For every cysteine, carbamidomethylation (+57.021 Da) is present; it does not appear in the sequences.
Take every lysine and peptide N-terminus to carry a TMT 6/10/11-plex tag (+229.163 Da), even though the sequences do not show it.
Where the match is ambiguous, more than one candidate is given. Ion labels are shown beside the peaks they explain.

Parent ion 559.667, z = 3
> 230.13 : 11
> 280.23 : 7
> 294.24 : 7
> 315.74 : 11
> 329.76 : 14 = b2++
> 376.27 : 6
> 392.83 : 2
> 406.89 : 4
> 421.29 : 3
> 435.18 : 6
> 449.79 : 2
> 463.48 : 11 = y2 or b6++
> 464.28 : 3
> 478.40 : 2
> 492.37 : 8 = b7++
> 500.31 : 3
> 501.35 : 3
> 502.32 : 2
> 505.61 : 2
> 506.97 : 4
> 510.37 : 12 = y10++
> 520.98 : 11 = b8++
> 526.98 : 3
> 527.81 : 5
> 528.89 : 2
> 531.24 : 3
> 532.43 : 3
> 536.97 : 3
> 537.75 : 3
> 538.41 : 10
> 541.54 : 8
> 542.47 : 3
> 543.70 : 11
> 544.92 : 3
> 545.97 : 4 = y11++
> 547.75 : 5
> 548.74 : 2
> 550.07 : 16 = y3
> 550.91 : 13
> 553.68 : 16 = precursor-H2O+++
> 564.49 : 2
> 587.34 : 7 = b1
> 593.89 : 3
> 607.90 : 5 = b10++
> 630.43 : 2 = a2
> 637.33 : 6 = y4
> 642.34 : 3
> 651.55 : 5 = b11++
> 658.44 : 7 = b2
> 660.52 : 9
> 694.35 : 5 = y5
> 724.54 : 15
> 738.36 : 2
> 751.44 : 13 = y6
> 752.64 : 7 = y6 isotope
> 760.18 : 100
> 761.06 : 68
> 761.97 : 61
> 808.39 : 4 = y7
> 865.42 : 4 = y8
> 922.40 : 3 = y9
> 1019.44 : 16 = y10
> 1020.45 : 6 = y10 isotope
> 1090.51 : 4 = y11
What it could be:
  KAPGGGGGSSSK (prob. 0.99)
Chemical formula: C63[13C]12H128N17[15N]3O22
Calculated monoisotopic mass: 1675.9826 Da
Explained intensity: 31%
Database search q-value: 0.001
Protein: Uncharacterized protein C6orf132 homolog (Q91Z58)
Position in protein: 1144-1155
Residues whose order the peaks leave open: none

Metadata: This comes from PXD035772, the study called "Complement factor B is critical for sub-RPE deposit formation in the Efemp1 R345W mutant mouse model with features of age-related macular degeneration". Sampled organism(s): Mus musculus. Digested with trypsin. Fragmentation: CID; instrument: Orbitrap Fusion Lumos. Expect fragment mass errors of up to 0.5 m/z.